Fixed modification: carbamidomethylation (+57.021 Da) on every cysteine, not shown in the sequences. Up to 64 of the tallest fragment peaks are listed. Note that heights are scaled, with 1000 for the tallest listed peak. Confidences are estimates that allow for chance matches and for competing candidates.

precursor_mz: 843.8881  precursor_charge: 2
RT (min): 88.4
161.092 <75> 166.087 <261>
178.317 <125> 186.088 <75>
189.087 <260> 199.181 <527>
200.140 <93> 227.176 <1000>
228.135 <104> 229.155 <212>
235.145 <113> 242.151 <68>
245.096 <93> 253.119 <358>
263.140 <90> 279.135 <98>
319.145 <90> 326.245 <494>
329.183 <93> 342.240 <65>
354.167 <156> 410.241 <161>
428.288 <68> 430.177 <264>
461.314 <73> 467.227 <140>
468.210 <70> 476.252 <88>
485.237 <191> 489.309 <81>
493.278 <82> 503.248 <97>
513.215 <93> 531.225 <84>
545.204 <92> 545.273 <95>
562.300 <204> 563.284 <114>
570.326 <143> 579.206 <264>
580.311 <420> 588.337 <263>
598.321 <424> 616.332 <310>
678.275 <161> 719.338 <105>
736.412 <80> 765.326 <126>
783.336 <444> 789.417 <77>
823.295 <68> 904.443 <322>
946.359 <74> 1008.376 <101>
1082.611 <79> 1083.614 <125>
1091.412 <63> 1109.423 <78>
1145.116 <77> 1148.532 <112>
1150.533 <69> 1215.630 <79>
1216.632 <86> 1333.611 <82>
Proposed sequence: LIVYGDQDPM[Oxidation]GQTSF
Est. probability: 98%
Precursor mass error: +0.6 ppm | Intensity explained: 43% | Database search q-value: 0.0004 | Order taken from the database: G5-Q7, P9-M10, G11-Q12
Explained peaks:
166.087	y1 +F
253.119	y2 +S
354.167	y3 +T
783.336	y7
227.176	b2 +LI
326.245	b3 +V
489.309	b4 +Y
789.417	b7 +GDQ
904.443	b8 +D
1148.532	b10 +PM[Oxidation]
1333.611	b12 +GQ
719.338	y7-CH4SO
765.326	y7-H2O
199.181	a2
461.314	a4
430.177	internal PM[Oxidation]GQ
531.225	internal PM[Oxidation]GQT

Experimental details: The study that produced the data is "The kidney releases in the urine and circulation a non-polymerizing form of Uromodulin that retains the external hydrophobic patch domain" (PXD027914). This one is from Homo sapiens. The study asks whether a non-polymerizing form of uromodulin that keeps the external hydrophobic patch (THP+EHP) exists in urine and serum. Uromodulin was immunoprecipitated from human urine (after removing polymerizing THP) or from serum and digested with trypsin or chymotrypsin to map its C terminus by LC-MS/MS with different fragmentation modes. Sample conditions: method: Orbitrap Fusion Lumos, chymotrypsin digest, EThcD. The protease here was chymotrypsin. For these spectra the fragmentation method was HCD.